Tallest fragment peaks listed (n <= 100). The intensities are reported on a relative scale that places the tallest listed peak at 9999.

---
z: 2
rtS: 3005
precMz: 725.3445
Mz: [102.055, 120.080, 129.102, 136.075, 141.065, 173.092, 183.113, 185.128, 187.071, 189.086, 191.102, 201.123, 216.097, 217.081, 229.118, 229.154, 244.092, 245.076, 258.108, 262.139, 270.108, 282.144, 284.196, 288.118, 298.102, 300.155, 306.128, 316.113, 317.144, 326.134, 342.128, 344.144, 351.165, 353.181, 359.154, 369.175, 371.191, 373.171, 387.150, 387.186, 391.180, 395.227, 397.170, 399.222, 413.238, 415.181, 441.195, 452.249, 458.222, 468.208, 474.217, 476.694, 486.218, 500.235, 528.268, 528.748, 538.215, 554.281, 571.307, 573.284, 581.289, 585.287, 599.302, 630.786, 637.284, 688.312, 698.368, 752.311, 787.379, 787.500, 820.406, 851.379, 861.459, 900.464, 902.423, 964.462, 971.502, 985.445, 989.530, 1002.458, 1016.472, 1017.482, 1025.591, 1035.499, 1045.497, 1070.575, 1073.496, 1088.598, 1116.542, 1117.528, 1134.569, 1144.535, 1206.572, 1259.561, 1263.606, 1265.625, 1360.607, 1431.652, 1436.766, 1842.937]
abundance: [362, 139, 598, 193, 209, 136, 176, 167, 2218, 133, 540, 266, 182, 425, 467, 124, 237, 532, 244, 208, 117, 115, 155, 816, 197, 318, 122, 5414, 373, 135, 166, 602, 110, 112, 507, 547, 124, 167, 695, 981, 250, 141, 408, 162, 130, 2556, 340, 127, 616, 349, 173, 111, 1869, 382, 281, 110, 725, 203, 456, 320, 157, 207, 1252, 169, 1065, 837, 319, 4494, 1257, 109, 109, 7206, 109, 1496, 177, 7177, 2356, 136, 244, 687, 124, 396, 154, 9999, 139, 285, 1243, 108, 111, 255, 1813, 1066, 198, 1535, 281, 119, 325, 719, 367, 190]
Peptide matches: {"ADEVALVDVM(ox)EDK": 0.99}
PTMs: oxidation on M10
Calculated monoisotopic mass: 1448.6705 Da
Explained intensity: 80%
Bonds covered: 10 of 12
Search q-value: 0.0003
Protein match: L-lactate dehydrogenase A chain (LDHA, P19858)
Position in protein: 45-57
Taxon: Bos taurus
Observed mass: 1448.674 Da
Residues the ladder does not order: A1-D2, D12-K13
Ion assignments: 102.055 = imm(E); 129.102 = y1-H2O; 185.128 = int. AL; 187.071 = b2; 201.123 = int. EV-CO; 217.081 = int. DE-CO; 229.118 = int. EV; 245.076 = int. DE; 262.139 = y2; 282.144 = int. EVA-H2O; 284.196 = int. VAL; 288.118 = a3; 298.102 = b3-H2O; 300.155 = int. EVA; 316.113 = b3; 326.134 = int. DEV-H2O; 344.144 = int. DEV; 373.171 = y3-H2O; 387.186 = a4; 391.180 = y3; 397.170 = b4-H2O; 399.222 = int. ALVD; 413.238 = int. EVAL; 415.181 = b4; 458.222 = a5; 468.208 = b5-H2O; 474.217 = y8-NH3(2+); 486.218 = b5; 538.215 = y4; 571.307 = a6; 573.284 = y5-CH4SO; 581.289 = b6-H2O; 599.302 = b6; 637.284 = y5; 688.312 = y6-CH4SO; 698.368 = b7; 752.311 = y6; 787.379 = y7-CH4SO; 851.379 = y7; 900.464 = y8-CH4SO; 964.462 = y8; 971.502 = y9-CH4SO; 1017.482 = y9-H2O; 1035.499 = y9; 1070.575 = y10-CH4SO; 1134.569 = y10; 1263.606 = y11
Apparently also in the isolation window: NEDLRSWTAADTA (2+), giving 191.102 = y2; 244.092 = b2; 306.128 = y3; 1002.458 = b8; 1073.496 = b9; 1144.535 = b10; 1206.572 = y11; 1259.561 = b11; 1360.607 = b12

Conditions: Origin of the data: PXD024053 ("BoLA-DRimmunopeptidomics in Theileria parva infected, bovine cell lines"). Source species: Bos taurus. Digestion protocol: none (no protease).